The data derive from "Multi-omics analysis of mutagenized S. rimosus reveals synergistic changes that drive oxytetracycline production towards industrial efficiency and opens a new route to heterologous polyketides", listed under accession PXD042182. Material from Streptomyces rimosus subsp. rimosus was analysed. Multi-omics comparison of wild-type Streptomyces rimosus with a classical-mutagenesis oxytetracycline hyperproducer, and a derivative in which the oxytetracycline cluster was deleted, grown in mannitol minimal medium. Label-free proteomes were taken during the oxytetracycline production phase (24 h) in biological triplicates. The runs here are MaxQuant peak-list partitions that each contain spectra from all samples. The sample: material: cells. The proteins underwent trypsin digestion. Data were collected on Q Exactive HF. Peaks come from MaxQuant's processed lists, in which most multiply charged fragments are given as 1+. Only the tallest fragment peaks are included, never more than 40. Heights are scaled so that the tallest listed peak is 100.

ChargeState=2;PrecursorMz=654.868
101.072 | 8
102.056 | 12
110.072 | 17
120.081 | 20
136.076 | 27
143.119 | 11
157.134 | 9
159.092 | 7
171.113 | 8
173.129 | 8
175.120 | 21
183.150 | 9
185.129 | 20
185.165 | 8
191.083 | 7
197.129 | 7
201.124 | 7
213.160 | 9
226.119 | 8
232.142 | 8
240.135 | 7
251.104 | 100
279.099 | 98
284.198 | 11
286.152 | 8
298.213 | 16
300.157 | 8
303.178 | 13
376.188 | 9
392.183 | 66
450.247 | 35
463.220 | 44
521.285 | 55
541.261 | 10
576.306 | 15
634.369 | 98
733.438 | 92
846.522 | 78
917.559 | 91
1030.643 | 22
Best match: DYLALVLAFAGR
Conf.: secure
Alternative assignments: nothing close
Modifications: none
Explained intensity: 87%
Bond coverage: 10 of 11
From protein: Aminopeptidase N (pepN6, A0ABY3Z650)
Residues: 592-603
Species: Streptomyces rimosus
Fragment annotation:
mz,ion
120.081,immonium F
136.076,immonium Y
157.134,int(LA-28)
175.120,y1
185.129,int(LA)
185.165,int(LV-28)
213.160,int(LV)
232.142,y2
251.104,a2
279.099,b2
284.198,int(ALV)
286.152,y3-17
298.213,int(LAL)
303.178,y3
392.183,b3
450.247,y4
463.220,b4
521.285,y5
576.306,b5
634.369,y6
733.438,y7
846.522,y8
917.559,y9
1030.643,y10